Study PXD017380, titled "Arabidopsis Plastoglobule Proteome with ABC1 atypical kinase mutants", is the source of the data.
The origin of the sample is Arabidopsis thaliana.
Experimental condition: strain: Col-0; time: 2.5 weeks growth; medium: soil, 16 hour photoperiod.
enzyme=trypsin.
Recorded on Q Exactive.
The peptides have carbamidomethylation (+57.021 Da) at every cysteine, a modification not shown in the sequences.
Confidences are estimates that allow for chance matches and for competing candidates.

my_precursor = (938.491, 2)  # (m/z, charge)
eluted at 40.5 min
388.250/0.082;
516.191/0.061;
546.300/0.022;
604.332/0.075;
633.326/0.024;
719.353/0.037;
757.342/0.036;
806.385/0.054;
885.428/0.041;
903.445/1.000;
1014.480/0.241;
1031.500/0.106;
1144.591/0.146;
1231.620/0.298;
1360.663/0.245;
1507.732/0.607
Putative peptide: VIGVFESLQPSDTDLGAK (confidence 99%)
Modified residues: none | Molecular formula: C83H134N20O29 | Monoisotopic mass: 1874.9626 Da | Intensity explained: 95% | Bond coverage: 9 of 17 | Stretches of unproven order: V1-V4, T13-K18
Interpreted peaks: 516.19 (internal-PSDTD); 604.33 (y6); 719.35 (y7); 806.39 (y8); 885.43 (y9-H2O); 903.45 (y9); 1014.48 (y10-NH3); 1031.50 (y10); 1144.59 (y11); 1231.62 (y12); 1360.66 (y13); 1507.73 (y14)